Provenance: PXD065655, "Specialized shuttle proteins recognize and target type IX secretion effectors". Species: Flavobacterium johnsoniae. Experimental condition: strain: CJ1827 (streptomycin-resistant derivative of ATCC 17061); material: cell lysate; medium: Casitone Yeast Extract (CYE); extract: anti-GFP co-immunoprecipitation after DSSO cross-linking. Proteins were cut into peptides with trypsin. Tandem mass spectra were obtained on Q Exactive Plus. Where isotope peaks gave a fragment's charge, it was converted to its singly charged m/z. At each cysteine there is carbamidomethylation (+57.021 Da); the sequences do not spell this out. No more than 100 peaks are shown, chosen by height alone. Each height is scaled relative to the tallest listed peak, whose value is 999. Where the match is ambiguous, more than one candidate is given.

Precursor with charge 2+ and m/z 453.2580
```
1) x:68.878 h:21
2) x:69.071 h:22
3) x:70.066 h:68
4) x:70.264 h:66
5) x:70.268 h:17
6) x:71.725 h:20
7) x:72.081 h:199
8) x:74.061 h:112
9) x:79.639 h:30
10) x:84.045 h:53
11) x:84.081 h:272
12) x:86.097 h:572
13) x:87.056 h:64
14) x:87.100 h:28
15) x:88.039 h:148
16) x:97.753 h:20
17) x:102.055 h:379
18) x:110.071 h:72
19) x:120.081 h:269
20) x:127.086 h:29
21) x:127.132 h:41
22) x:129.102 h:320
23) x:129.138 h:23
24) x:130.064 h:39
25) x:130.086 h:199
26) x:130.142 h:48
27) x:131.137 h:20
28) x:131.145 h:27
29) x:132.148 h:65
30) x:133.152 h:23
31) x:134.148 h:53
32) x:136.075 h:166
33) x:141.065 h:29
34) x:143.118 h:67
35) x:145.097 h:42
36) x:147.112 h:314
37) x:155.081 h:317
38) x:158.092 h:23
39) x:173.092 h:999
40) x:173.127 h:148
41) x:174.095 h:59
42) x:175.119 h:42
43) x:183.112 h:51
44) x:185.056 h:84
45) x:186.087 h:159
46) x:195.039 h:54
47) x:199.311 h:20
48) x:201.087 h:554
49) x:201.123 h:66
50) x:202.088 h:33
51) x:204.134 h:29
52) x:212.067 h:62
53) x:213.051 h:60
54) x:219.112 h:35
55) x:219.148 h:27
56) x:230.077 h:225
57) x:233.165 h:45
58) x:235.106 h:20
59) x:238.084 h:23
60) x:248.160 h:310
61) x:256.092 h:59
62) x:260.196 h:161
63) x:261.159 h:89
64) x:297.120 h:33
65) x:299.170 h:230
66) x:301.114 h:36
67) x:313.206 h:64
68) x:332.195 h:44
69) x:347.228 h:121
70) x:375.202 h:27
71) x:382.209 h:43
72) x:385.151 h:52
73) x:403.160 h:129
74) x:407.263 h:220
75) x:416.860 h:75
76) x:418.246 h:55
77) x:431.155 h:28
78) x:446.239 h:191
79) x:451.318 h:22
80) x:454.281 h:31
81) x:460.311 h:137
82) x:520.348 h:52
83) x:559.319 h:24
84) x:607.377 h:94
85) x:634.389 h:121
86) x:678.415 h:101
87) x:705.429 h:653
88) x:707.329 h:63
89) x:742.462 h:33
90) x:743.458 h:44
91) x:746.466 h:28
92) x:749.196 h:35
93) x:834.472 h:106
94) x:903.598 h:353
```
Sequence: AEANIFIK
Match confidence: firm, 99%
Other possibilities: none in contention
Explained intensity: 54% | Cleavages seen: 7 of 7 | Taxon: Flavobacterium johnsoniae | Observed mass: 904.501 Da | Residues the ladder does not order: none
Interpreted peaks: 147.11 y1; 260.20 y2; 407.26 y3; 520.35 y4; 634.39 y5; 705.43 y6; 834.47 y7; 201.09 b2; 129.10 y1-18; 130.09 y1-17; 173.09 a2; 299.17 int. ANI; 375.20 int. NIF; 446.24 int. ANIF; 84.05 immonium E-18; 84.08 immonium K-17; 86.10 immonium L/I; 87.06 immonium N; 102.06 immonium E; 120.08 immonium F; 87.10 immonium L/I+i; 174.10 a2+i; 202.09 b2+i